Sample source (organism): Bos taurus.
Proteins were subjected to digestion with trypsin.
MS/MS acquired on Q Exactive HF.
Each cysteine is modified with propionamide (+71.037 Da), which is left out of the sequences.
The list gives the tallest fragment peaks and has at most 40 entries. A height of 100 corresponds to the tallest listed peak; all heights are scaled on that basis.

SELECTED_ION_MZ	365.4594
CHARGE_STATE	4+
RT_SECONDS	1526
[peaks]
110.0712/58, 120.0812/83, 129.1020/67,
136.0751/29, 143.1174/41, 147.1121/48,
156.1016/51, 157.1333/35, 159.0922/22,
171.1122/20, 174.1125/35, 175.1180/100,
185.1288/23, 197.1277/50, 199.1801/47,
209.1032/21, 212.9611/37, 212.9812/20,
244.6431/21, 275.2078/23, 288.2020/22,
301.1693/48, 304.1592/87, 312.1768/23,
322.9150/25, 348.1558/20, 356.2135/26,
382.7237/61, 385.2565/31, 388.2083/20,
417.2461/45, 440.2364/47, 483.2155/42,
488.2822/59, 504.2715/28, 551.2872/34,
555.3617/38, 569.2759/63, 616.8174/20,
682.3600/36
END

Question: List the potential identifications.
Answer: IIAHTQLLEQHR (0.99)

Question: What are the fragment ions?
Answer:
- immonium H, 110.07
- y1+, 175.12
- a2+, 199.18
- y2+, 312.18
- int LLE, 356.21
- y3+, 440.24
- y4+, 569.28
- y5+, 682.36

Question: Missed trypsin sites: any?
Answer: Zero.

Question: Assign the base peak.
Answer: The peak at m/z 175.1180 is the ion y1+, which here means the last residue (R), charge 1+.

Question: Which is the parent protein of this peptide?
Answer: Multifunctional protein CAD (CAD, A0AAA9SJJ8), residues 849 to 860.

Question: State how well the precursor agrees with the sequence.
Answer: Compared with the calculated m/z (365.4599), the error amounts to -1.2 ppm.